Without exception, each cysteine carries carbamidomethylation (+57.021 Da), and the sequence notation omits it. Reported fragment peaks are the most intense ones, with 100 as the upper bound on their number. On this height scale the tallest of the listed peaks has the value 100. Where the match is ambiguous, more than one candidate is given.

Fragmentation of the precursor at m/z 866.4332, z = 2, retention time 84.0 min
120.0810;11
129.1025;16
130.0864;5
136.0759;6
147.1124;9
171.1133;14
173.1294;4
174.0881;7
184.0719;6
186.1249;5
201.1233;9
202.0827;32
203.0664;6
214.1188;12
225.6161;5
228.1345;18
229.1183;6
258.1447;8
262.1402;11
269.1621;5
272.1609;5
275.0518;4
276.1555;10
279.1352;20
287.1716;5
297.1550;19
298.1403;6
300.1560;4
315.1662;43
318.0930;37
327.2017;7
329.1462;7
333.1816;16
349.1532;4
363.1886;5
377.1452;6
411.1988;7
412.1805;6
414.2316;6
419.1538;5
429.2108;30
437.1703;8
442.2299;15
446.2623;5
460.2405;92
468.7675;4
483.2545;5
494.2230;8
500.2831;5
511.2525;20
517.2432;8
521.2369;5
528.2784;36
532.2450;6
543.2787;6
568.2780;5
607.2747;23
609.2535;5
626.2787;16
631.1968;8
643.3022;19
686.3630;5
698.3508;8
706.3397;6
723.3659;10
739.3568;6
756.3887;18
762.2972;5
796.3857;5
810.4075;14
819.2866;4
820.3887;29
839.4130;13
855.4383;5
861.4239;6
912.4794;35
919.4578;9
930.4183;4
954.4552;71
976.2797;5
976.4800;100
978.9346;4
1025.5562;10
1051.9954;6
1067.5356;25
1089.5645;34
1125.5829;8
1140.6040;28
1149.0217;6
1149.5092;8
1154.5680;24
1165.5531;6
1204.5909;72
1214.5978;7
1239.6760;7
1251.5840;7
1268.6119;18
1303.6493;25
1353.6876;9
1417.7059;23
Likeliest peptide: NSLNVDIGVNVM[Oxidation]PSEK
Confidence: near certain
Other candidates: nothing close
Modified residues: oxidation on M12; Intensity explained: 63%; Bonds covered: 14 of 15; Protein: m7GpppN-mRNA hydrolase (DCP2, P53550); Taxon: Saccharomyces cerevisiae; Measured neutral mass: 1730.852 Da; Order taken from the database: N1-S2
Assignments: y1 +K 147.11 | y2 +E 276.16 | y3 +S 363.19 | y4 +P 460.24 | y5 +M[Oxidation] 607.27 | y6 +V 706.34 | y7 +N 820.39 | y8 +V 919.46 | y9 +G 976.48 | y10 +I 1089.56 | y11 +D 1204.59 | y12 +V 1303.65 | y13 +N 1417.71 | b2 +NS 202.08 | b3 +L 315.17 | b4 +N 429.21 | b5 +V 528.28 | b6 +D 643.30 | b7 +I 756.39 | b9 +GV 912.48 | b11 +NV 1125.58 | y1-H2O 129.10 | y1-NH3 130.09 | y2-H2O 258.14 | y4-H2O 442.23 | y5-CH4SO 543.28 | b2-H2O 184.07 | b3-H2O 297.16 | b3-NH3 298.14 | b4-H2O 411.20 | b4-NH3 412.18 | b5-NH3 511.25 | b6-NH3 626.28 | b7-NH3 739.36 | b8-NH3 796.39 | a2 174.09 | a3 287.17 | a5 500.28 | internal IG 171.11 | internal SL-CO 173.13 | internal NV-CO 186.12 | internal SL 201.12 | internal NV 214.12 | internal LN 228.13 | internal DI 229.12 | internal LNV 327.20 | internal NVD 329.15

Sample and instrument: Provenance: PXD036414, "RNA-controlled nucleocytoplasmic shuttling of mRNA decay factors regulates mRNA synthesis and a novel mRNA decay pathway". Organism: Saccharomyces cerevisiae. The proteins underwent trypsin digestion. Peptides were fragmented with HCD and the spectra were recorded on Q Exactive.